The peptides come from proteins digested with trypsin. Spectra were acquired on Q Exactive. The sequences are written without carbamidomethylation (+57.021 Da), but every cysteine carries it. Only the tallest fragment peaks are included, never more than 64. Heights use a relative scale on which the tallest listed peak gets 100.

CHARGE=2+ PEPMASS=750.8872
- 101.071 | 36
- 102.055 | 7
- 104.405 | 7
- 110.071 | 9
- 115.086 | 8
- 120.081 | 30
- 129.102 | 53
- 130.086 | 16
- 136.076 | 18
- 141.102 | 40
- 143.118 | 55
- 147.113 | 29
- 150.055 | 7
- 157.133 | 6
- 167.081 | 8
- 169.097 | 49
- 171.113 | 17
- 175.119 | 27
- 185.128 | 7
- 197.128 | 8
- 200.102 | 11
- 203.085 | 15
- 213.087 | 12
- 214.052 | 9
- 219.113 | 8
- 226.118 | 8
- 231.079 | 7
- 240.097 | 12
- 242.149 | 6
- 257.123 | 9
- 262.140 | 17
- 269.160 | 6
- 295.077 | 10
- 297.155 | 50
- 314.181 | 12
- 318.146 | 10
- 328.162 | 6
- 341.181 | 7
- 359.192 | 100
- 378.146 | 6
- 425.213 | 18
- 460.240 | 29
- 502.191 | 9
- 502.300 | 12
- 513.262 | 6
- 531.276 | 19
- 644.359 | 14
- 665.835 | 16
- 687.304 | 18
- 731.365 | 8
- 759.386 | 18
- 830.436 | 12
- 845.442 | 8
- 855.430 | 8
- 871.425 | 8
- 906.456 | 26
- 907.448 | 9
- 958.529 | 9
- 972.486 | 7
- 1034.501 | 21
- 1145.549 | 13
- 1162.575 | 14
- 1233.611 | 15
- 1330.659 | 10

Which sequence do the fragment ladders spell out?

Precursor at m/z 750.8872 and 2+, hence neutral mass 1499.760 Da.

We read the y series from the C-terminus, starting from water plus a proton (19.018):
y1 147.113: +128.095 = K
y2 262.140: +115.027 = D
y3 359.192: +97.052 = P
y4 460.240: +101.048 = T
y5 531.276: +71.036 = A
y6 644.359: +113.083 = L/I
y7 759.386: +115.027 = D
y8 906.456: +147.070 = F
y10 1162.575: +256.119 = possibly Q + Q
y11 1233.611: +71.036 = A
y12 1330.659: +97.048 = P
The gap from the last y ion to the whole peptide (MH+) is 170.11, which corresponds to a mass that would fit A + V, or G + L/I

These singly charged ions give only part of the sequence: [gap 170.11]PA[gap 256.119]FDLATPDK. L is written for L/I.

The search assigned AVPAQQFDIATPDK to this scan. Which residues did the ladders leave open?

170.11 Da is AV, whose residues add up to 170.106.
256.119 Da is QQ, whose residues add up to 256.117.
Calculated mass 1499.762 Da; observed 1499.760 Da.

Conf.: very strong
Explained peaks: 359.192 y3+, 143.118 a2+, 129.102 y1-H2O+, 297.155 int(PAQ), 169.097 int(PA), 141.102 int(PA-CO), 101.071 Q immonium, 120.081 F immonium, 147.113 y1+, 460.240 y4+, 906.456 y8+, 531.276 y5+, 759.386 y7+, 425.213 int(PAQQ), 171.113 b2+, 262.140 y2+, 665.835 y12++, 130.086 y1-NH3+, 1233.611 y11+, 644.359 y6+, 1162.575 y10+, 1145.549 y10-NH3+, 213.087 int(PD), 200.102 int(AQ), 1330.659 y12+, 257.123 int(QQ), 197.128 int(VP), 341.181 y3-H2O+, 185.128 int(IA), 157.133 int(IA-CO), 513.262 y5-H2O+, 328.162 int(AQQ)
Probably mixed in: M[Oxidation]M[Oxidation]FATPCEEYKVNDVVER (3+, m/z 750.67): 175.119 y1+, 295.077 b2+, 502.300 y4+, 731.365 y6+, 830.436 y7+, 958.529 y8+